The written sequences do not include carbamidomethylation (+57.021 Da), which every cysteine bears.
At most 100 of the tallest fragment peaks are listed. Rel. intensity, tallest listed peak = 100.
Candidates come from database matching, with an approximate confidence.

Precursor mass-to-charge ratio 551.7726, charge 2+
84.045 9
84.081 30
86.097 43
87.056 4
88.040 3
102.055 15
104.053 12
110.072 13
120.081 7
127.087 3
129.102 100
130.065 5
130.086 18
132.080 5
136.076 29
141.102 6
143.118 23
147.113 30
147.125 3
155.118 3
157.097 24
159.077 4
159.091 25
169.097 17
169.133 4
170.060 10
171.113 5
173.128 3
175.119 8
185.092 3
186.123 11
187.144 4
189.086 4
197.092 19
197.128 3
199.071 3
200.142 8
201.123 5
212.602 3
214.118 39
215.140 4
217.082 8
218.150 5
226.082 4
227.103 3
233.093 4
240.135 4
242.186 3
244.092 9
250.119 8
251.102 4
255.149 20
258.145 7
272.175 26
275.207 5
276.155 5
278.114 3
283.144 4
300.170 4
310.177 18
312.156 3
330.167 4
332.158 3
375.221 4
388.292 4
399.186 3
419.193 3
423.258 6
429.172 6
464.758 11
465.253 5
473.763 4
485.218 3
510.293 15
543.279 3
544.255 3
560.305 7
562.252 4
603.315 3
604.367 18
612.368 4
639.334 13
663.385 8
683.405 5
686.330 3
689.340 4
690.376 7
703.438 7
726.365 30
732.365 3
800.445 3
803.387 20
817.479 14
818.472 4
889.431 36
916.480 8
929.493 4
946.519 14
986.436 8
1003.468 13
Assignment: VNYSESLYK
ID confidence: firm, 99%
Close rivals: none close
Mods: none; Monoisotopic mass: 1101.5342 Da; Error: -3.3 ppm; Share of listed intensity explained: 48%; Bond coverage: 8 of 8; Protein match: Nebulin (Neb, A0A571BF58); Protein positions: 2989-2997; Observed mass: 1101.531 Da; Residues the ladder does not order: none
Peak identities: [(147.113, "y(1)"), (310.177, "y(2)"), (423.258, "y(3)"), (510.293, "y(4)"), (639.334, "y(5)"), (726.365, "y(6)"), (889.431, "y(7)"), (1003.468, "y(8)"), (214.118, "b(2)"), (129.102, "y(1)-18"), (130.086, "y(1)-17"), (986.436, "y(8)-17"), (197.092, "b(2)-17"), (186.123, "a(2)"), (312.156, "internal ESL-18"), (330.167, "internal ESL"), (84.045, "imm. E-18"), (84.081, "imm. K-17"), (86.097, "imm. L/I"), (87.056, "imm. N"), (102.055, "imm. E"), (136.076, "imm. Y")]

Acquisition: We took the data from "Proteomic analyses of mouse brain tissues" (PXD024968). Sample species: Mus musculus. Proteolytic enzyme: trypsin. Instrument and fragmentation method: Q Exactive HF, HCD.